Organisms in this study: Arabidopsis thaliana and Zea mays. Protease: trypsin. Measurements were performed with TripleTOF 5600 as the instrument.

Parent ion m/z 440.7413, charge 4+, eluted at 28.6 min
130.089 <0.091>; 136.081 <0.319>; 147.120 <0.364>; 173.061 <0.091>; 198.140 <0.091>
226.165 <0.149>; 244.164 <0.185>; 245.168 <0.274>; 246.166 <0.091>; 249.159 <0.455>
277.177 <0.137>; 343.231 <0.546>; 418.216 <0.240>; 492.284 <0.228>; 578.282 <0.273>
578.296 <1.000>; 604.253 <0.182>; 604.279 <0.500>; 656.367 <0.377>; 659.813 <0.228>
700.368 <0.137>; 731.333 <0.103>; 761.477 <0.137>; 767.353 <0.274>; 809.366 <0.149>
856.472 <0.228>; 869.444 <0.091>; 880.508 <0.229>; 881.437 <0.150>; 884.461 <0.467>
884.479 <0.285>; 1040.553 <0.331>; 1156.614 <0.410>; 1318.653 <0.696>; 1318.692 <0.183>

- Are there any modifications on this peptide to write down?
  No.

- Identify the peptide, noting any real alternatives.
  RVREDVEVGDYVVPK
How sure: 0.99

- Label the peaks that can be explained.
  y1-NH3 = 130.09, y2 = 244.16, y3 = 343.23, b8²⁺ = 492.28, b10²⁺ = 578.30, b5 = 656.37, b11²⁺ = 659.81, b12-H2O²⁺ = 700.37, a7 = 856.47, b7 = 884.46, b9 = 1040.55, b11 = 1318.65

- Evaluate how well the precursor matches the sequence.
  Error in ppm: +5.5 (calculated m/z 440.7389).

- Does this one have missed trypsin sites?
  Yes, 2; the enzyme did not cut after R1 and R3.